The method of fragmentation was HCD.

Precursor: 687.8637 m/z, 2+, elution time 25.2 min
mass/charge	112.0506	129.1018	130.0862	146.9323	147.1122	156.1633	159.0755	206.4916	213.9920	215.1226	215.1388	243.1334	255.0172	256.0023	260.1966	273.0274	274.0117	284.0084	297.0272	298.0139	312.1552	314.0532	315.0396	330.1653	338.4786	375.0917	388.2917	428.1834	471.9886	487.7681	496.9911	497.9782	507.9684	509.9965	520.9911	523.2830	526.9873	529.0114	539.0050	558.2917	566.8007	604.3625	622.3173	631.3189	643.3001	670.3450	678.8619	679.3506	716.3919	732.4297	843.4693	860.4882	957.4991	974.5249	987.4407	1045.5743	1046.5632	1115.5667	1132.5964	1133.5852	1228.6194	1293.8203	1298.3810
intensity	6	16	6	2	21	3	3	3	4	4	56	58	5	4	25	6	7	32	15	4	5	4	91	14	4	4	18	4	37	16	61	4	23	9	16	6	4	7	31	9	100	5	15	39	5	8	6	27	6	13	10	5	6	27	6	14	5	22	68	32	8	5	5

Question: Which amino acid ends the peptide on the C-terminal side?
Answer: It is lysine (K).

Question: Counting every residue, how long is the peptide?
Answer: The peptide has 12 residues.

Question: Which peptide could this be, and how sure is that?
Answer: IESANQQTDKLK
Confidence: 0.99

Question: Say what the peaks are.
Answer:
- y1-H2O, 129.1018
- y1-NH3, 130.0862
- y1, 147.1122
- internal-SA, 159.0755
- a2, 215.1388
- b2, 243.1334
- y2, 260.1966
- b3-H2O, 312.1552
- b3, 330.1653
- y3, 388.2917
- y8^2, 487.7681
- y9^2, 523.2830
- y10-NH3^2, 558.2917
- y10^2, 566.8007
- y5, 604.3625
- y11-H2O^2, 622.3173
- y11^2, 631.3189
- b6, 643.3001
- precursor-H2O^2, 678.8619
- precursor-NH3^2, 679.3506
- y6, 732.4297
- y7-NH3, 843.4693
- y7, 860.4882
- y8-NH3, 957.4991
- y8, 974.5249
- b9, 987.4407
- y9, 1045.5743
- y10-NH3, 1115.5667
- y10, 1132.5964
- b11, 1228.6194